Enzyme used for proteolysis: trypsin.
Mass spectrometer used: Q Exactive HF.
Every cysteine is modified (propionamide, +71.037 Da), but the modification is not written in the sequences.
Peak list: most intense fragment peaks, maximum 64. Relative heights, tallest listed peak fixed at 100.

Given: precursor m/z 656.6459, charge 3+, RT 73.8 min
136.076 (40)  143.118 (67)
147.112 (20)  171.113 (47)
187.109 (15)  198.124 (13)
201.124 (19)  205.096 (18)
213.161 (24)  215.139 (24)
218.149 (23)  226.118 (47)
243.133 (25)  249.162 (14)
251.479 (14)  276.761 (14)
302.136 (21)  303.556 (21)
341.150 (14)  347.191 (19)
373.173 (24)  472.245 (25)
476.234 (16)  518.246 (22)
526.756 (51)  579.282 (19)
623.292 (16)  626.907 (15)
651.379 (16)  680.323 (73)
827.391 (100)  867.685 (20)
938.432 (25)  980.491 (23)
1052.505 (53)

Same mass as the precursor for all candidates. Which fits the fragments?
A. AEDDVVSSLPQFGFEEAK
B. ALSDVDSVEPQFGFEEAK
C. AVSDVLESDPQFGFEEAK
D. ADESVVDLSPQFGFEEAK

AVSDVLESDPQFGFEEAK, option C. Matched ions (b and y): 9 for A, 9 for B, 11 for C and 9 for D.

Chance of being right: 0.99
Peak annotations:
ion	m/z
y1	147.112
y2	218.149
y3	347.191
y4	476.234
y6	680.323
y7	827.391
y9	1052.505
y9++	526.756
b2	171.113
b4	373.173
b5	472.245
y2-NH3	201.124
y8-NH3	938.432
y9-NH3++	518.246
a2	143.118
int(VS)	187.109
int(PQ-CO)	198.124
int(FG)	205.096
int(VL)	213.161
int(LE-CO)	215.139
int(PQ)	226.118
int(LE)	243.133
int(VSD)	302.136